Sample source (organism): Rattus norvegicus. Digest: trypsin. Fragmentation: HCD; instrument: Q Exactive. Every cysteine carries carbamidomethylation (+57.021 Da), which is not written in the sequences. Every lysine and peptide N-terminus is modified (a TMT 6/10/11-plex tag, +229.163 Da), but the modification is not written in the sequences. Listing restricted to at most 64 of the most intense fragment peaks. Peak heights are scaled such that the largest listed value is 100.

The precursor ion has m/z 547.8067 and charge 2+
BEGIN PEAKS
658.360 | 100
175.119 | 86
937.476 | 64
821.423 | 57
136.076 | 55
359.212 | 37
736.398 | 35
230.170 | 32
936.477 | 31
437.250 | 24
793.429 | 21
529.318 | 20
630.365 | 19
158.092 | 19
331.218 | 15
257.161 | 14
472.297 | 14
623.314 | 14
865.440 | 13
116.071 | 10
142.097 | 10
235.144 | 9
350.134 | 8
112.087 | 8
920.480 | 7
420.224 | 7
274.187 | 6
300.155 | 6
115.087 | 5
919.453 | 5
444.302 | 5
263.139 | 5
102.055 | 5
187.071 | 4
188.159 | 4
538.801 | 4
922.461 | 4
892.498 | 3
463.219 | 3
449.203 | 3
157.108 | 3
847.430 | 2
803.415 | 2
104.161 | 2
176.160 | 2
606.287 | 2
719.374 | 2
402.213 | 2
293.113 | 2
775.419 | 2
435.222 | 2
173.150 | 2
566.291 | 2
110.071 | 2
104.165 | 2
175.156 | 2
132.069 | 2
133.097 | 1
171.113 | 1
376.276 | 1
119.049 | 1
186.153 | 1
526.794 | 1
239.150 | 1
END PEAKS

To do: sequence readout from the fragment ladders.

A neutral mass of 1093.599 Da follows from the precursor at m/z 547.8067 with charge 2+.

Take water plus a proton (19.018) as the start and read the y series from the C-terminus:
y1 175.119: +156.101 = R
y2 274.187: +99.068 = V
y3 437.250: +163.063 = Y
y4 566.291: +129.041 = E
y5 623.314: +57.023 = G
y6 736.398: +113.084 = L/I
What is left from the last y ion to MH+: 358.21 = E with the terminal +229.16

b series from the N-terminal end, starting value H+ (1.007):
b1 359.212: +358.205 = E with the terminal +229.16
b2 472.297: +113.085 = L/I
b3 529.318: +57.021 = G
b4 658.360: +129.042 = E
b5 821.423: +163.063 = Y
From the final b ion to the full peptide (MH+, water subtracted): 255.17 = tentatively R + V, order unknown

EIGEYVR is the matched peptide, and its calculated mass is 1093.597 Da. The mass differences alone cannot distinguish L from I.

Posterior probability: 99%
Annotation: 102.055 [imm(E)] | 112.087 [imm(R-NH3)] | 136.076 [imm(Y)] | 157.108 [y1-H2O+] | 158.092 [y1-NH3+] | 171.113 [internal-IG] | 175.119 [y1+] | 187.071 [internal-GE] | 230.170 [cleaved tag] | 235.144 [internal-YV-CO] | 257.161 [y2-NH3+] | 263.139 [internal-YV] | 274.187 [y2+] | 293.113 [internal-EY] | 300.155 [internal-IGE] | 331.218 [a1+] | 350.134 [internal-GEY] | 359.212 [b1+] | 420.224 [y3-NH3+] | 437.250 [y3+] | 444.302 [a2+] | 449.203 [internal-GEYV] | 463.219 [internal-IGEY] | 472.297 [b2+] | 529.318 [b3+] | 538.801 [precursor-H2O++] | 566.291 [y4+] | 606.287 [y5-NH3+] | 623.314 [y5+] | 630.365 [a4+] | 658.360 [b4+] | 719.374 [y6-NH3+] | 736.398 [y6+] | 793.429 [a5+] | 803.415 [b5-H2O+] | 821.423 [b5+]